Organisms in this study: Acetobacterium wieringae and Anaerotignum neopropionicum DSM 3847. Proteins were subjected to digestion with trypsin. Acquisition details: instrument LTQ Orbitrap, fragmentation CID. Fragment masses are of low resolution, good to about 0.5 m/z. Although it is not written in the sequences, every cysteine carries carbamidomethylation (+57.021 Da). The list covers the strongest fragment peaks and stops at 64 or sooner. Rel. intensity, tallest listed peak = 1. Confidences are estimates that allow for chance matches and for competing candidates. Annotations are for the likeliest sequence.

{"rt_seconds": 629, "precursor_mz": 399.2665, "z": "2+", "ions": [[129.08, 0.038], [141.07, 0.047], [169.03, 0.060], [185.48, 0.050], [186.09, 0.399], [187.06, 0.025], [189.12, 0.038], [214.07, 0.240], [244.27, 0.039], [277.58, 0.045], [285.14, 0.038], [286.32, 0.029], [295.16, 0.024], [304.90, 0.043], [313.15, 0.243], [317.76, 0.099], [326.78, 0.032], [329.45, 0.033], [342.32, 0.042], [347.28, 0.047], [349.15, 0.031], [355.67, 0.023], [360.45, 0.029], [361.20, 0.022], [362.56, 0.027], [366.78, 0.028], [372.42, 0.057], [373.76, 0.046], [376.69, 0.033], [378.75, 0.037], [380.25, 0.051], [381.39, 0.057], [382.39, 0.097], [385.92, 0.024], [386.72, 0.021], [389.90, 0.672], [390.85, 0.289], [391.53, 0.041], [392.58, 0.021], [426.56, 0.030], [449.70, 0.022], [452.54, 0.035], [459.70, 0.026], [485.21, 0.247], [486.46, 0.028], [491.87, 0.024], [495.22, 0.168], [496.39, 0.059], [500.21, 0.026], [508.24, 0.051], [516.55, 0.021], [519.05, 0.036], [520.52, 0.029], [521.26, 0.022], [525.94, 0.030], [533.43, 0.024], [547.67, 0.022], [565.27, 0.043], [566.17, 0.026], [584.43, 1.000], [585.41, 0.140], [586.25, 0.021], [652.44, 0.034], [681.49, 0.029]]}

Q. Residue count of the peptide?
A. 7 residues in total.

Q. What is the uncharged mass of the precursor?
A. Applying (m/z − 1.00728) × 2 yields 796.518 Da.

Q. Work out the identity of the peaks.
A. 485.21 is y4; 584.43 is y5 +V; 214.07 is b2 +NV; 313.15 is b3 +V; 129.08 is y1-H2O; 295.16 is b3-H2O; 186.09 is a2; 285.14 is a3; 389.90 is parent-H2O^2+; 585.41 is y5 M+1

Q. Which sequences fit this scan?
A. NVVIKPK - very likely

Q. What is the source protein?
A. glutamate--cysteine ligase (gshAB, A0A5D0WXC6, Acetobacterium wieringae), residues 547 to 553.